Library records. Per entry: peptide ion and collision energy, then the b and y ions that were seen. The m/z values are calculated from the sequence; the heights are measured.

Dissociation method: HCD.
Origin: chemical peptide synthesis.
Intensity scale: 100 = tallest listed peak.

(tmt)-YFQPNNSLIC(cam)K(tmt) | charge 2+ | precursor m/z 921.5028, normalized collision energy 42
{376.28, 32} <y1>
{393.23, 100} <b1>
{536.31, 60} <y2>
{539.30, 4} <y7^2>
{540.30, 64} <b2>
{649.39, 24} <y3>
{668.36, 54} <b3>
{762.47, 12} <y4>
{849.51, 8} <y5>
{879.46, 6} <b5>
{993.50, 9} <b6>
{1080.53, 7} <b7>
{1174.65, 17} <y8>
{1193.62, 4} <b8>

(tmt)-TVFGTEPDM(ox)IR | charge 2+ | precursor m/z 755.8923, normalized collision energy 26
{175.12, 31} <y1>
{331.22, 36} <b1>
{430.29, 40} <b2>
{435.24, 72} <y3>
{577.35, 31} <b3>
{647.32, 78} <y5>
{735.42, 19} <b5>
{864.47, 100} <b6>
{934.43, 28} <y8>
{1076.55, 83} <b8>
{1081.50, 38} <y9>
{1180.57, 21} <y10>
{1336.67, 24} <b10>

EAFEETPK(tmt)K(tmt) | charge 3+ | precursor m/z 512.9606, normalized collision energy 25
{201.09, 12} <b2>
{348.16, 4} <b3>
{367.27, 3} <y2^2>
{376.28, 7} <y1>
{415.80, 100} <y3^2>
{466.32, 61} <y4^2>
{477.20, 2} <b4>
{530.84, 79} <y5^2>
{595.36, 57} <y6^2>
{606.24, 2} <b5>
{668.90, 38} <y7^2>
{704.42, 2} <y8^2>
{707.29, 1} <b6>

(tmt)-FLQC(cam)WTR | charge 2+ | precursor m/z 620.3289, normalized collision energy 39
{175.12, 100} <y1>
{276.17, 13} <y2>
{377.24, 61} <b1>
{462.25, 15} <y3>
{490.32, 50} <b2>
{618.38, 79} <b3>
{622.28, 14} <y4>
{750.34, 6} <y5>
{778.41, 51} <b4>
{863.42, 34} <y6>
{964.49, 9} <b5>

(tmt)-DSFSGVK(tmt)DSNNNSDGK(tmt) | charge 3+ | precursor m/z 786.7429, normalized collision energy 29
{345.20, 27} <b1>
{376.28, 18} <y1>
{432.23, 9} <b2>
{433.30, 82} <y2>
{590.34, 18} <b7^2>
{635.36, 18} <y4>
{647.86, 91} <b8^2>
{748.39, 18} <b10^2>
{749.40, 9} <y5>
{768.90, 18} <y10^2>
{846.95, 9} <y12^2>
{862.44, 18} <b12^2>
{890.47, 18} <y13^2>
{963.47, 100} <b14^2>
{1007.52, 27} <y15^2>
{1064.52, 36} <y8>
{1179.54, 9} <y9>

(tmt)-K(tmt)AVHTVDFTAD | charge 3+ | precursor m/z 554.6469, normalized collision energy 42
{134.04, 18} <y1>
{205.08, 15} <y2>
{294.22, 4} <b1^2>
{329.74, 19} <b2^2>
{379.27, 70} <b3^2>
{447.80, 100} <b4^2>
{453.20, 5} <y8^2>
{498.32, 40} <b5^2>
{547.86, 9} <b6^2>
{587.43, 7} <b1>
{605.37, 71} <b7^2>
{658.47, 9} <b2>
{678.91, 2} <b8^2>
{757.53, 11} <b3>
{894.59, 2} <b4>

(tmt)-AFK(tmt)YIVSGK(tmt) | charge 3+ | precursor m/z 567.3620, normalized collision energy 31
{301.21, 13} <b1>
{376.28, 5} <y1>
{403.27, 20} <b3^2>
{433.30, 16} <y2>
{448.28, 5} <b2>
{484.80, 47} <b4^2>
{520.33, 55} <y3>
{541.34, 100} <b5^2>
{590.88, 58} <b6^2>
{619.40, 59} <y4>
{626.91, 9} <y7^2>
{634.39, 16} <b7^2>
{662.91, 4} <b8^2>
{700.44, 22} <y8^2>
{732.48, 14} <y5>
{805.53, 1} <b3>
{895.55, 10} <y6>
{968.60, 1} <b4>
{1081.68, 2} <b5>
{1180.75, 2} <b6>

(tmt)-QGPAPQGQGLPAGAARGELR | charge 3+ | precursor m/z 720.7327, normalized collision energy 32
{175.12, 26} <y1>
{288.20, 100} <y2>
{358.23, 33} <b1>
{415.25, 19} <b2>
{474.27, 6} <y4>
{499.28, 21} <y10^2>
{555.82, 4} <y11^2>
{583.34, 46} <b4>
{584.33, 15} <y12^2>
{648.36, 2} <y13^2>
{676.87, 6} <y14^2>
{701.41, 2} <y6>
{740.90, 2} <y15^2>
{789.43, 21} <y16^2>
{808.45, 8} <b6>
{824.95, 2} <y17^2>
{843.97, 4} <b16^2>
{865.47, 4} <b7>
{872.48, 2} <b17^2>
{873.47, 17} <y18^2>
{901.98, 38} <y19^2>
{937.00, 75} <b18^2>
{993.53, 19} <b8>
{997.55, 13} <y10>
{1050.55, 11} <b9>
{1163.64, 12} <b10>
{1167.66, 2} <y12>

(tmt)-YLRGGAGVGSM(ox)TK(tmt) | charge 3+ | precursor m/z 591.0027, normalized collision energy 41
{331.71, 14} <b3^2>
{360.22, 1} <b4^2>
{376.28, 100} <y1>
{388.73, 4} <b5^2>
{393.23, 17} <b1>
{424.25, 4} <b6^2>
{452.76, 21} <b7^2>
{477.32, 61} <y2>
{502.30, 10} <b8^2>
{506.32, 13} <b2>
{530.81, 14} <b9^2>
{574.32, 19} <b10^2>
{624.36, 3} <y3>
{662.42, 4} <b3>
{711.39, 1} <y4>
{768.41, 13} <y5>
{904.52, 6} <b7>
{1003.59, 3} <b8>
{1060.61, 3} <b9>
{1147.64, 3} <b10>
{1395.73, 3} <b12>

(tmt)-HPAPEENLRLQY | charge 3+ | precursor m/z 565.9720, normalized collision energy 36
{182.08, 3} <y1>
{184.12, 3} <b1^2>
{232.64, 7} <b2^2>
{268.16, 7} <b3^2>
{310.14, 1} <y2>
{367.23, 100} <b1>
{381.21, 2} <b5^2>
{464.28, 13} <b2>
{535.32, 52} <b3>
{579.32, 6} <y4>
{581.30, 5} <y9^2>
{637.35, 3} <b9^2>
{692.41, 7} <y5>
{761.41, 2} <b5>
{806.45, 17} <y6>
{935.49, 29} <y7>
{1064.54, 25} <y8>
{1161.59, 29} <y9>
{1232.63, 1} <y10>

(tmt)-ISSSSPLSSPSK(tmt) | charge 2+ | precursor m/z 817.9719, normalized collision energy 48
{343.25, 99} <b1>
{376.28, 58} <y1>
{430.29, 58} <b2>
{463.31, 18} <y2>
{517.32, 50} <b3>
{560.36, 100} <y3>
{604.35, 59} <b4>
{647.39, 35} <y4>
{691.38, 61} <b5>
{734.42, 25} <y5>
{788.44, 4} <b6>
{901.52, 6} <b7>
{944.56, 13} <y7>
{988.55, 5} <b8>

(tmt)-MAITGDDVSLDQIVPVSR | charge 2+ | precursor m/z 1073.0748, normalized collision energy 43
{175.12, 25} <y1>
{262.15, 9} <y2>
{361.21, 82} <b1>
{432.25, 100} <b2>
{458.27, 44} <y4>
{545.33, 38} <b3>
{557.34, 11} <y5>
{646.38, 14} <b4>
{670.42, 4} <y6>
{703.40, 3} <b5>
{798.48, 56} <y7>
{818.43, 15} <b6>
{913.51, 4} <y8>
{933.45, 37} <b7>
{1026.59, 2} <y9>
{1032.52, 8} <b8>
{1113.63, 4} <y10>
{1119.56, 7} <b9>
{1212.69, 16} <y11>
{1232.64, 1} <b10>
{1327.72, 9} <y12>
{1347.67, 8} <b11>
{1475.72, 4} <b12>
{1499.77, 3} <y14>
{1600.82, 2} <y15>

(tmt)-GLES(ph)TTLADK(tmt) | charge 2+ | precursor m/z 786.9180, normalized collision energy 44
{287.19, 79} <b1>
{376.28, 100} <y1>
{400.28, 46} <b2>
{491.30, 18} <y2>
{529.32, 32} <b3>
{562.34, 18} <y3>
{675.42, 8} <y4>
{776.47, 6} <y5>
{877.52, 3} <y6>